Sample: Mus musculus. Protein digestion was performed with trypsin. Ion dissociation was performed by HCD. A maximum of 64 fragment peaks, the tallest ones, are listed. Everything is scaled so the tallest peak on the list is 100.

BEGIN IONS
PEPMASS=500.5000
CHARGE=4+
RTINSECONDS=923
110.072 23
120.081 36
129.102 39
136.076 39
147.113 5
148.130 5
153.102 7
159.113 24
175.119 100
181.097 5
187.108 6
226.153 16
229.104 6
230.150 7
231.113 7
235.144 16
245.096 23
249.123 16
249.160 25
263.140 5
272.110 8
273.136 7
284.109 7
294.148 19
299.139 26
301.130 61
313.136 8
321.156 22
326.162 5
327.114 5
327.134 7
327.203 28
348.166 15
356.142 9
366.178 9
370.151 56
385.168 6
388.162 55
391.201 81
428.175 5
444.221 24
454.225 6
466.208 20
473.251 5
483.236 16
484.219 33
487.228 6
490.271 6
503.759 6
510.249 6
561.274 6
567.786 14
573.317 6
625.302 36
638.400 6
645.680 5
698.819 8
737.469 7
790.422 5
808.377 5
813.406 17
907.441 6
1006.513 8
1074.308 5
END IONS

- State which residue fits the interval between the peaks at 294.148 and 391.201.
  Here the gap is 97.053, a match for proline (P) with its residue mass of 97.053.

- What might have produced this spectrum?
  LYEQHHVVQDM(ox)LVPM(ox)K
Confidence: 99%

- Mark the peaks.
  147.113 y1, 294.148 y2, 391.201 y3, 490.271 y4, 808.377 b6, 907.441 b7, 454.225 b7^2, 1006.513 b8, 503.759 b8^2, 567.786 b9^2, 625.302 b10^2, 698.819 b11^2, 129.102 y1-H2O, 230.150 y2-CH4SO, 327.203 y3-CH4SO, 249.160 a2, 110.072 imm. H, 136.076 imm. Y

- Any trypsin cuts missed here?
  Missed cleavages: none.